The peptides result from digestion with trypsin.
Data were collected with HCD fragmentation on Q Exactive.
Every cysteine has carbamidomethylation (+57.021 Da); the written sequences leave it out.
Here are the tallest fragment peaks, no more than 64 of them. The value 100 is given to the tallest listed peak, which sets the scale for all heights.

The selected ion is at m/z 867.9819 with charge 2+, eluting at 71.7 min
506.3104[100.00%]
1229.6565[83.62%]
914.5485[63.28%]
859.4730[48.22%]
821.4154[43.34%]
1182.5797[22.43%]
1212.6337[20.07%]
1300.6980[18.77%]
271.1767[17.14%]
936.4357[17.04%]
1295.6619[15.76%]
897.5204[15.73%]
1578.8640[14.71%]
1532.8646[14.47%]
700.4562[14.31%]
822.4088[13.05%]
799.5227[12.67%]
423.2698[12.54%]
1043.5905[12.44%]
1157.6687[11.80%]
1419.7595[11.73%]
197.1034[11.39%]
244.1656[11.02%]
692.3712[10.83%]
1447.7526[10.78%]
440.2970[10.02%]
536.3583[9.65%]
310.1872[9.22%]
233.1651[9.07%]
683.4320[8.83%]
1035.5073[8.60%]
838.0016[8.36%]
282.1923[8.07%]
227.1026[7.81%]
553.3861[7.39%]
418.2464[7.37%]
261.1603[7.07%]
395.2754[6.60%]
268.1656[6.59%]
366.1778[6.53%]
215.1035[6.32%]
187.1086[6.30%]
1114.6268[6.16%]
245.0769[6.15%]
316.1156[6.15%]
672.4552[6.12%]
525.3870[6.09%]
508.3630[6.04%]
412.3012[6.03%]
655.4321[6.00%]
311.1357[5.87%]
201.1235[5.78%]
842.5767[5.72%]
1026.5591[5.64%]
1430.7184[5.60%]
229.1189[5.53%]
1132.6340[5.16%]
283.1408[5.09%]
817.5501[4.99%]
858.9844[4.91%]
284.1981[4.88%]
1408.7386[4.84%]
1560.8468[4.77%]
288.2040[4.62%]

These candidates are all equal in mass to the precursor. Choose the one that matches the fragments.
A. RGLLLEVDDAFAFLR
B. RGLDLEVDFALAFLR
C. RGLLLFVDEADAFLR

Final answer: C, RGLLLFVDEADAFLR. b and y ions matched to peaks: 12 for A, 8 for B and 21 for C.

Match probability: 99%
Assigned peaks:
- y2, 288.2040
- y4, 506.3104
- y6, 692.3712
- y7, 821.4154
- y8, 936.4357
- y9, 1035.5073
- y10, 1182.5797
- y11, 1295.6619
- y12, 1408.7386
- y14, 1578.8640
- b4, 440.2970
- b5, 553.3861
- b6, 700.4562
- b7, 799.5227
- b8, 914.5485
- b9, 1043.5905
- b10, 1114.6268
- b11, 1229.6565
- b12, 1300.6980
- b13, 1447.7526
- b14, 1560.8468
- y2-NH3, 271.1767
- y3-NH3, 418.2464
- b2-NH3, 197.1034
- b3-NH3, 310.1872
- b4-NH3, 423.2698
- b5-NH3, 536.3583
- b6-NH3, 683.4320
- b8-NH3, 897.5204
- b9-NH3, 1026.5591
- b11-NH3, 1212.6337
- b13-NH3, 1430.7184
- a4, 412.3012
- a5, 525.3870
- a6, 672.4552
- a13, 1419.7595
- p-H2O++, 858.9844
- p-NH3++, 859.4730
- internal VD-CO, 187.1086
- internal VD, 215.1035
- internal LF-CO, 233.1651
- internal DE, 245.0769
- internal LF, 261.1603
- internal GLL, 284.1981
- internal DEA, 316.1156